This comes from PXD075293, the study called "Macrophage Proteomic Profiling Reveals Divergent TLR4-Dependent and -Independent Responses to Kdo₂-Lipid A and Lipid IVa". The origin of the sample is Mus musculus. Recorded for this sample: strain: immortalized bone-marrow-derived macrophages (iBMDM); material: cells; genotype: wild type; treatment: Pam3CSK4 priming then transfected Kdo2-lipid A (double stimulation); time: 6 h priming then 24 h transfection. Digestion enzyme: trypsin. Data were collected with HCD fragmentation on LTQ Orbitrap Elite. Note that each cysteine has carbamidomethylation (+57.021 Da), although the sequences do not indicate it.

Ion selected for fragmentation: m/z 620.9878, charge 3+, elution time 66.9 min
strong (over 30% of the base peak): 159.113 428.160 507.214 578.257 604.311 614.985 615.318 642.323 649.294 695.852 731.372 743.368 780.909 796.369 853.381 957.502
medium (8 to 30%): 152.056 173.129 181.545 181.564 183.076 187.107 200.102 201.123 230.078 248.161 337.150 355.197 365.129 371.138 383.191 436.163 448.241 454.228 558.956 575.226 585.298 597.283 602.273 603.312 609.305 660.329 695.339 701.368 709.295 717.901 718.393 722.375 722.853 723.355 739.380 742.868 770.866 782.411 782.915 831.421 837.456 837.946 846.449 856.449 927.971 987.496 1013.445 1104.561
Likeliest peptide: QASLAANTFTITGHAETK 0.99
Mods: none; Formula: C80H129N23O28; Calculated monoisotopic mass: 1859.9377 Da; Backbone bonds with an ion: 14 of 17; Species: Mus musculus; Observed mass: 1859.942 Da; Specificity: one end was not made by the enzyme; Order not fixed by the main ion series: Q1-A2, S3-L4, T17-K18
Marked peaks: [(615.318, "parent-NH3(3+)"), (731.372, "y14(2+)"), (614.985, "parent-H2O(3+)"), (695.852, "y13(2+)"), (743.368, "y7"), (957.502, "y9"), (642.323, "y6"), (831.421, "y16(2+)"), (248.161, "y2"), (856.449, "y8"), (201.123, "internal SL"), (660.329, "y12(2+)"), (173.129, "internal SL-CO"), (1104.561, "y10"), (585.298, "y5"), (200.102, "b2"), (383.191, "b4-NH3"), (987.496, "b10-H2O"), (454.228, "b5-NH3"), (742.868, "b15(2+)"), (183.076, "b2-NH3"), (723.355, "y14-NH3(2+)+i"), (722.853, "y14-NH3(2+)"), (448.241, "y4"), (739.380, "b8-H2O"), (603.312, "y11(2+)"), (722.375, "y14-H2O(2+)")]